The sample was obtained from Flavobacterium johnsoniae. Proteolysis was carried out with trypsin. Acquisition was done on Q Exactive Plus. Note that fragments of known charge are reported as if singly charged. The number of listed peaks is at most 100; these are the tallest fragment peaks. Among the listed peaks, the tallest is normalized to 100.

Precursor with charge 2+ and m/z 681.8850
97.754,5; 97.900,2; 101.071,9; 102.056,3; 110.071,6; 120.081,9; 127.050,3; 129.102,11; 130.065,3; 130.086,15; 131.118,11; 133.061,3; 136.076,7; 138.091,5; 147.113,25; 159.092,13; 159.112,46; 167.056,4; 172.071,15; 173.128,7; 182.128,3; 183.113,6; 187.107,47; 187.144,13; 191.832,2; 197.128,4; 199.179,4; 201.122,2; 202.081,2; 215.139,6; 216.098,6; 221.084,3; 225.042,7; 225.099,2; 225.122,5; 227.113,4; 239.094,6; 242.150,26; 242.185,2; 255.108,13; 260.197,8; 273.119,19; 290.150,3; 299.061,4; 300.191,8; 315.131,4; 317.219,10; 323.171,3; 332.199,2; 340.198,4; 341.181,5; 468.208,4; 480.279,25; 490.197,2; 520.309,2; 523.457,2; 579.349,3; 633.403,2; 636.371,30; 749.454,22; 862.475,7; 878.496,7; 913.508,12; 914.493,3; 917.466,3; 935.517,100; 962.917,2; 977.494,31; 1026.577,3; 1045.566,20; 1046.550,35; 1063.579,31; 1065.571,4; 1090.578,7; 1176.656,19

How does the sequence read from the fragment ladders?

The uncharged mass of the precursor at m/z 681.8850 (2+) is 1361.755 Da.

The y ladder begins at 19.018 (water plus a proton) and is read from the C-terminus:
y1 147.113: +128.095 = K
y2 260.197: +113.084 = L/I
y3 317.219: +57.022 = G
y4 480.279: +163.060 = Y
y5 579.349: +99.070 = V
y6 636.371: +57.022 = G
y7 749.454: +113.083 = L/I
y8 878.496: +129.042 = E
y9 935.517: +57.021 = G
y10 1063.579: +128.062 = Q
y11 1176.656: +113.077 = L/I
From the final y ion to the whole peptide (MH+): 186.11 = possibly S + V (order not shown)

In the b series, reading runs from the N-terminus and begins at a proton (1.007):
b2 187.107: +186.100 = possibly S + V (order not shown)
b3 300.191: +113.084 = L/I
b(n) 1046.550: +746.359 = residues not identified by this step
End of the b ladder to MH+ - H2O: 298.20 = residues not identified by this step

These singly charged ions give only part of the sequence: [186.100]LQGELGVYGLK. Any L could be I.

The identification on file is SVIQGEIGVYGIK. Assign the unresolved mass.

- SV: calculated 186.100, observed 186.100
The whole peptide comes to 1361.755 Da, against 1361.755 measured.

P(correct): 99%
Marked peaks: 101.071 immonium Q, 102.056 immonium E, 129.102 y1-H2O, 130.086 y1-NH3, 136.076 immonium Y, 147.113 y1, 159.112 a2, 187.107 b2, 242.150 int. IQ, 242.185 y2-H2O, 260.197 y2, 300.191 b3, 315.131 int. QGE, 317.219 y3, 480.279 y4, 579.349 y5, 636.371 y6, 749.454 y7, 878.496 y8, 935.517 y9, 1045.566 y10-H2O, 1046.550 b10, 1063.579 y10, 1176.656 y11